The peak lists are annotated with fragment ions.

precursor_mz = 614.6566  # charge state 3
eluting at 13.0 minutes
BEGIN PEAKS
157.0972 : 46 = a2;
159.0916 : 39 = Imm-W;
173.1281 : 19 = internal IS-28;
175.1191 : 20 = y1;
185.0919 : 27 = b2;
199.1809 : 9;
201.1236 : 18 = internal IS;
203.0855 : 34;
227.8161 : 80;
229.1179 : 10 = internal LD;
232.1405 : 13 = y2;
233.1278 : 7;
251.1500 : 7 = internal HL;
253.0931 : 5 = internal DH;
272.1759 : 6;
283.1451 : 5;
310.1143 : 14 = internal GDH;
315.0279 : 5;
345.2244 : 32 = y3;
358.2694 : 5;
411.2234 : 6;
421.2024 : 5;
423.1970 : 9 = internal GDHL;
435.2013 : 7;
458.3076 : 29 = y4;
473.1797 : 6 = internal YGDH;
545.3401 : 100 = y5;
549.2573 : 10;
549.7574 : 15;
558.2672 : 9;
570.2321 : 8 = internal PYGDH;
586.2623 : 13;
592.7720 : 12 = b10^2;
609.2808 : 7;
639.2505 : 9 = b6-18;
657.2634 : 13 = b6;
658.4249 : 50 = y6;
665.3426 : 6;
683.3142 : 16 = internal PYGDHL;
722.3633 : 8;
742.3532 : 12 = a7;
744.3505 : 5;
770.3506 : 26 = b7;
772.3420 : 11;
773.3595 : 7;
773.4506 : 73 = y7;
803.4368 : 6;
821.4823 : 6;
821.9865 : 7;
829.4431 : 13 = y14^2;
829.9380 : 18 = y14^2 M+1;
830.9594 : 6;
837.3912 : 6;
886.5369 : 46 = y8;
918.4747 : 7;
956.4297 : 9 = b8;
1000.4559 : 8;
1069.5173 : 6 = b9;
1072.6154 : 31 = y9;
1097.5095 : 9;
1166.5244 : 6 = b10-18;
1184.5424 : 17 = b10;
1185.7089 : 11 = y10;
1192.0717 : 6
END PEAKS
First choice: SPYGDHLWLDISILGR
ID confidence: confident, 99%
Modifications: none
Calculated monoisotopic mass: 1840.9472 Da
Error: +0.4 ppm
Cleavages seen: 11 of 15

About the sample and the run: Protein digestion was performed with trypsin. The spectra were recorded on Orbitrap Exploris 240.